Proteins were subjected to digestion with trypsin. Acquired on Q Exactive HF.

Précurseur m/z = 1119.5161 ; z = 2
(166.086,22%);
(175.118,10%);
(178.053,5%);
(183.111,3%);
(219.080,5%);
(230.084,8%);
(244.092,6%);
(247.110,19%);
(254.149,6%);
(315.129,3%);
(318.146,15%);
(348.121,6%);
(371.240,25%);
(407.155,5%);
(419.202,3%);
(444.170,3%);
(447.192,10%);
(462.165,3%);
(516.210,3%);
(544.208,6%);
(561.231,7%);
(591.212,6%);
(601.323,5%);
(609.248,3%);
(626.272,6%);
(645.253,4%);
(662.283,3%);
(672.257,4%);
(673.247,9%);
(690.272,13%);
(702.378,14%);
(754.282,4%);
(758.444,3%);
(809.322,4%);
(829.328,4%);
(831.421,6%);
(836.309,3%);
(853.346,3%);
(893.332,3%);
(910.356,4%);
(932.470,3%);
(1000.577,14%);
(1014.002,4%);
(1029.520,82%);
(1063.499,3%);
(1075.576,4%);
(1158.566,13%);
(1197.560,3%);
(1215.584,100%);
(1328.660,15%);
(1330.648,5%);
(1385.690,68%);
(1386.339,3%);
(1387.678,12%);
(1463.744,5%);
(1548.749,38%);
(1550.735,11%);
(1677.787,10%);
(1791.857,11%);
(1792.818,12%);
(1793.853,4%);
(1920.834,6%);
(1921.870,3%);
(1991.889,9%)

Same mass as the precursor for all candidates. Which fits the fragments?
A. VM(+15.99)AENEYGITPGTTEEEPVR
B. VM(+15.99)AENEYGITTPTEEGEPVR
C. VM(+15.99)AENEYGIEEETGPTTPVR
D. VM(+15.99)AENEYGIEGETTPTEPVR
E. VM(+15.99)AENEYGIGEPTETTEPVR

E = VM(+15.99)AENEYGIGEPTETTEPVR.

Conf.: very high
Peak assignments: 175.118 (y1 +R); 371.240 (y3 +PV); 601.323 (y5 +TE); 702.378 (y6 +T); 831.421 (y7 +E); 932.470 (y8 +T); 1029.520 (y9 +P); 1158.566 (y10 +E); 1215.584 (y11 +G); 1328.660 (y12 +I); 1385.690 (y13 +G); 1548.749 (y14 +Y); 1677.787 (y15 +E); 1791.857 (y16 +N); 1991.889 (y18 +AE); 247.110 (b2 +VM(+15.99)); 318.146 (b3 +A); 447.192 (b4 +E); 561.231 (b5 +N); 690.272 (b6 +E); 853.346 (b7 +Y); 910.356 (b8 +G); 1197.560 (y11-H2O); 183.111 (b2-CH4SO); 254.149 (b3-CH4SO); 544.208 (b5-NH3); 626.272 (b6-CH4SO); 672.257 (b6-H2O); 673.247 (b6-NH3); 836.309 (b7-NH3); 893.332 (b8-NH3); 662.283 (a6); 219.080 (internal-M(+15.99)A); 244.092 (internal-EN); 315.129 (internal-AEN); 348.121 (internal-M(+15.99)AE); 407.155 (internal-NEY); 444.170 (internal-AENE); 462.165 (internal-M(+15.99)AEN)